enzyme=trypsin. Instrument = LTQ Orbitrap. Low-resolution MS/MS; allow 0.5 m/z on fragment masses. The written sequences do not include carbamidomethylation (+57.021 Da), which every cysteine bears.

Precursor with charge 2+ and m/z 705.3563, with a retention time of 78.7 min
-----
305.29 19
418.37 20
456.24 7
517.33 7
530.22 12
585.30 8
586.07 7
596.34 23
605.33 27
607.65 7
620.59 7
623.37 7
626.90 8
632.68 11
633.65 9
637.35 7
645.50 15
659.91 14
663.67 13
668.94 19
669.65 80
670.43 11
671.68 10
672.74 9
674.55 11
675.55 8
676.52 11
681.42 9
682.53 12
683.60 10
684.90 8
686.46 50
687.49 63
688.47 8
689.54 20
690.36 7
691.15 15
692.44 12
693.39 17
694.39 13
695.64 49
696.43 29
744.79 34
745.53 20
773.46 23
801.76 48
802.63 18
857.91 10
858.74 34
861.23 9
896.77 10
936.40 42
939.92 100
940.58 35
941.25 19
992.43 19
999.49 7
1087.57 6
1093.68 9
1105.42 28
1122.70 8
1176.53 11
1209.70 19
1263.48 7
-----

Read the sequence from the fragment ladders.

The precursor is at m/z 705.3563, its charge is 2+, and its neutral mass is 1408.698 Da.

y ladder, starting at 19.018 for water plus a proton, read from the C-terminus:
y 305.29: +286.27 = a gap, left open
y 418.37: +113.08 = L/I
y 517.33: +98.96 = V
y 645.50: +128.17 = K/Q
y 773.46: +127.96 = K/Q
y 936.40: +162.94 = Y
y 1122.70: +186.30 = W
y 1209.70: +87.00 = S
Between the last y ion and the whole peptide (MH+): 200.01 = maybe A + E, or L/I + S, or T + V; order not shown

Take a proton (1.007) as the start and read the b series from the N-terminus:
b 637.35: +636.34 = a gap, left open
b 992.43: +355.08 = a gap, left open
b 1105.42: +112.99 = L/I
b 1176.53: +71.11 = A
b 1263.48: +86.95 = S
How far from the last b ion to MH+ minus water? 128.21 = K/Q

Reading, N- to C-terminus: [200.01]SWY(K/Q)(K/Q)VLAS(K/Q) (unresolved stretches are given as masses). Read L as L or I.

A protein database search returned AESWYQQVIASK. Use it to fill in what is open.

200.01 Da is AE, whose residues add up to 200.080.
The whole peptide comes to 1408.699 Da, against 1408.698 measured.

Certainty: 99%
Ions assigned:
305.29,y3
418.37,y4
456.24,b4-H2O
517.33,y5
605.33,y10(2+)
637.35,b5
645.50,y6
669.65,y11(2+)
773.46,y7
936.40,y8
992.43,b8
1087.57,b9-H2O
1105.42,b9
1122.70,y9
1176.53,b10
1209.70,y10
1263.48,b11